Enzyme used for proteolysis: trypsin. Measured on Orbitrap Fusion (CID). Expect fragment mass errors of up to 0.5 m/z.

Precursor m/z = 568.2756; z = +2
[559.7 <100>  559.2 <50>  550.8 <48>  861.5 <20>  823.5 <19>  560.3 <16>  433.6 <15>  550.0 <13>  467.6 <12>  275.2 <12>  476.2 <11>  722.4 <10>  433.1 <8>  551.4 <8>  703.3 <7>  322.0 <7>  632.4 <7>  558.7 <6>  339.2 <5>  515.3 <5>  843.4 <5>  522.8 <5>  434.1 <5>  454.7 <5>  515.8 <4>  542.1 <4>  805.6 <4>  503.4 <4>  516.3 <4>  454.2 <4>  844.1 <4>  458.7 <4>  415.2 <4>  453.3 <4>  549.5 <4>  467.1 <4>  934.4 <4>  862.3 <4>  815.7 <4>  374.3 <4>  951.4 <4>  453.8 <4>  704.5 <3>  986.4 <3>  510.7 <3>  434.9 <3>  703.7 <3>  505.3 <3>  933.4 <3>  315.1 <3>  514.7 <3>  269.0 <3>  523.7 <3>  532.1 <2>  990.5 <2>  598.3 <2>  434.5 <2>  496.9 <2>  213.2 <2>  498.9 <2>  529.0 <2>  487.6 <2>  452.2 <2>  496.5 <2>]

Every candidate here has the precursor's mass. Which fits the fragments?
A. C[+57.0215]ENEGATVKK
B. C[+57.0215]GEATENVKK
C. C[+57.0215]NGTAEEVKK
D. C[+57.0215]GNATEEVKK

C[+57.0215]NGTAEEVKK, listed as C. Ion matches (b and y): 3 for A, 3 for B, 7 for C and 5 for D.

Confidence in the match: near certain, 99%
Explained peaks:
y2 or b2: 275.2
b3-NH3: 315.1
y3: 374.3
b4-H2O: 415.2
b4: 433.1
a5: 476.2
y4: 503.4
precursor-H2O 2+: 559.2
y5: 632.4
y8 or b8: 861.5